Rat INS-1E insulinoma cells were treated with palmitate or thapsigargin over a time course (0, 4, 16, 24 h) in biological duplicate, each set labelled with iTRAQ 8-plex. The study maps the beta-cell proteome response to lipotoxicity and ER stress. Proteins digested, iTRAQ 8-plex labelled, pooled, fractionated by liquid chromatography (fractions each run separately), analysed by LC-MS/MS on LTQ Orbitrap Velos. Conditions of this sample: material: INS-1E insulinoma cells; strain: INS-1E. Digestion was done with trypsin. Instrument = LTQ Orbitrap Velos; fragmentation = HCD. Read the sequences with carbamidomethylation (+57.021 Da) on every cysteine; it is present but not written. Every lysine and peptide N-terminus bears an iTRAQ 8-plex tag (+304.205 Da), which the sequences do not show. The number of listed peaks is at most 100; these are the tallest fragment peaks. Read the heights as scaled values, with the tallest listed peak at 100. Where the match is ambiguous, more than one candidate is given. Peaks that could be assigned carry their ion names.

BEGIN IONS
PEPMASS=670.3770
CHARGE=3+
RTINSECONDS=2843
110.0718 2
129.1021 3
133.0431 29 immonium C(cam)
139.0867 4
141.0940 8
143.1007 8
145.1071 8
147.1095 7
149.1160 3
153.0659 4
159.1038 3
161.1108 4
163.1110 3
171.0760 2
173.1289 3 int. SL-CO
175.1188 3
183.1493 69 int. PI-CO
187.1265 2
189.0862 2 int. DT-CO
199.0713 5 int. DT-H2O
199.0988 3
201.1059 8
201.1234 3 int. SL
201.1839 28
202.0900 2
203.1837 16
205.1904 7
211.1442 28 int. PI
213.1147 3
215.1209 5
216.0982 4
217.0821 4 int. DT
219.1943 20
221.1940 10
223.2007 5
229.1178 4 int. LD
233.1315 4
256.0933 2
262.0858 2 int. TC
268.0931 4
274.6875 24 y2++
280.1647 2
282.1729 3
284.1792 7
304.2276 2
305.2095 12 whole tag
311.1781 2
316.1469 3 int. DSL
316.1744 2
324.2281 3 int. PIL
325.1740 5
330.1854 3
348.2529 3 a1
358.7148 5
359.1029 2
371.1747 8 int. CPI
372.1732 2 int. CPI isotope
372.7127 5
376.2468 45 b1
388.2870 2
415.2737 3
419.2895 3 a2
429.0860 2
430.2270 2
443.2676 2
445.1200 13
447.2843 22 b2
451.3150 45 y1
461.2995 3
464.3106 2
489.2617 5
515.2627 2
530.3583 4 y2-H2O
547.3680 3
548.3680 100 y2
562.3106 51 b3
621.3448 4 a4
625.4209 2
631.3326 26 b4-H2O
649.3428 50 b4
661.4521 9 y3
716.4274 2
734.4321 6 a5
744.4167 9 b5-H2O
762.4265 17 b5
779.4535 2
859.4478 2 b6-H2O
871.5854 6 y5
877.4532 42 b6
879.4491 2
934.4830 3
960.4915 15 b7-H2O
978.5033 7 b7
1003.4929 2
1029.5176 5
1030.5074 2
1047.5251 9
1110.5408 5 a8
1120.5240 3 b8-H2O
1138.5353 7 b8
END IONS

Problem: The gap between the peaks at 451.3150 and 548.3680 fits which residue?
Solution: Here the gap is 97.0530, a match for proline (P) with its residue mass of 97.0528.

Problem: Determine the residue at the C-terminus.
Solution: Lysine (K)

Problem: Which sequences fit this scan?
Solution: AADSLDTCPILPK (confidence 99%)

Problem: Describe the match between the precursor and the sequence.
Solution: Theory gives m/z 670.3781; the error is then -1.6 ppm.